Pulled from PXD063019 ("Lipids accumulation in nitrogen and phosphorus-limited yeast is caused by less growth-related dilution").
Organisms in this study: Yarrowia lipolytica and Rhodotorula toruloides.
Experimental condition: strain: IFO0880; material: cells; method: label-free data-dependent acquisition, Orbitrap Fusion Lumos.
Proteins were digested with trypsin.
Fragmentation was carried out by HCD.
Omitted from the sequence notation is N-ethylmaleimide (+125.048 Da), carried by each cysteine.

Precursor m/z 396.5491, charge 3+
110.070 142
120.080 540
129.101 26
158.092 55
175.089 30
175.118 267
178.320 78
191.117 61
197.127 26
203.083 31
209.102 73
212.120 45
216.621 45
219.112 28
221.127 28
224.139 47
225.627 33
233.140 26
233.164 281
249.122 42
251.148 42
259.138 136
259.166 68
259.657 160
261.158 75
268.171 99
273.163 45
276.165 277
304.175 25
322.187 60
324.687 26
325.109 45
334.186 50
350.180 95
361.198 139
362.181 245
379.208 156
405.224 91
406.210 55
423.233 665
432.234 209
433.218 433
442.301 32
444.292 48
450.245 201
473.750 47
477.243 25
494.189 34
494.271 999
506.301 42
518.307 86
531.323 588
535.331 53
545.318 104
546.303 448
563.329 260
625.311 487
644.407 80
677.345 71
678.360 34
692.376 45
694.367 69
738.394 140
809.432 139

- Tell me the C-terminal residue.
  The residue is arginine (R).

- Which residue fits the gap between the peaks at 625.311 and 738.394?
  The peaks are 113.083 apart, matching leucine or isoleucine (L/I) with residue mass 113.084.

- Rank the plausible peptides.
  QLHALMAFTR (99%)

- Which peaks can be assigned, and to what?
  immonium H at 110.070; immonium F at 120.080; y1-NH3 at 158.092; int MA-CO at 175.089; y1 at 175.118; int AF-CO at 191.117; int MA at 203.083; int HA at 209.102; y3++ at 212.120; b4-H2O++ at 216.621; int AF at 219.112; int FT-CO at 221.127; b2-H2O at 224.139; b4++ at 225.627; int FT at 249.122; int LH at 251.148; y2-NH3 at 259.138; b5-H2O++ at 273.163; y2 at 276.165; int LHA at 322.187; b3-H2O at 361.198; b3-NH3 at 362.181; b3 at 379.208; y3-H2O at 405.224; y3-NH3 at 406.210; y3 at 423.233; b4-H2O at 432.234; b4-NH3 at 433.218; b4 at 450.245; y8++ at 473.750; y4-NH3 at 477.243; y4 at 494.271; a5 at 535.331; b5-H2O at 545.318; b5-NH3 at 546.303; b5 at 563.329; y5 at 625.311; b6-NH3 at 677.345; b6 at 694.367; y6 at 738.394; y7 at 809.432

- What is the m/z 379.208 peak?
  mz=379.208; ion=b3; description=the first 3 residues (QLH), charge 1+

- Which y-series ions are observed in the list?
  y1, y2, y3, y4, y5, y6, y7 and y8.

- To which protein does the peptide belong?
  RHTO0S11e00232g1_1 (RHTO0S_11e00232g, A0A061B6D2, Rhodotorula toruloides), residues 506 to 515 (not unique: other genes encoding it, 3).

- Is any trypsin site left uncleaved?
  Zero missed sites.